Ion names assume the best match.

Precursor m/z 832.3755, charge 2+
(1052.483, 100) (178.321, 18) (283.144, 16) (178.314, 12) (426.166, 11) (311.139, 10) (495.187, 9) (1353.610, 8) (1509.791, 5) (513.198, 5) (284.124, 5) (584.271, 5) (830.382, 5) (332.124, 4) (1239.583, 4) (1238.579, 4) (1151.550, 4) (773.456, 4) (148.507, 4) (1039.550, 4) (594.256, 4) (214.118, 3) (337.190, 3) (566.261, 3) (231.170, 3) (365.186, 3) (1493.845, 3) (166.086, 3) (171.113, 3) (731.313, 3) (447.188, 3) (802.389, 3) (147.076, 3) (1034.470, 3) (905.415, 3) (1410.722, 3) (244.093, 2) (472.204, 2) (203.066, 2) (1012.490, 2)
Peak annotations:
m/z 166.086: y1
m/z 1052.483: y9
m/z 1151.550: y10
m/z 1238.579: y11
m/z 1353.610: y12
m/z 311.139: b2
m/z 426.166: b3
m/z 513.198: b4
m/z 1034.470: y9-H2O
m/z 495.187: b4-H2O
m/z 594.256: b5-H2O
m/z 283.144: a2
m/z 203.066: int DS
m/z 731.313: int PTSREC(+57.02)
m/z 1239.583: y11 iso1
Proposed sequence: YFDSVPTSREC(+57.02)VGF, probability 0.90
Calculated monoisotopic mass: 1662.7348 Da
Share of listed intensity explained: 63%
Backbone bonds with an ion: 5 of 13
Observed mass: 1662.736 Da
Order not fixed by the main ion series: Y1-F2, P6-G13

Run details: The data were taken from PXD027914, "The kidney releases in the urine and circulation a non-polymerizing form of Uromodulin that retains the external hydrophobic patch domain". The sample under study is from Homo sapiens. Sample conditions: method: Orbitrap Fusion Lumos, chymotrypsin digest, EThcD. The peptides come from proteins digested with chymotrypsin. Fragmentation used: HCD.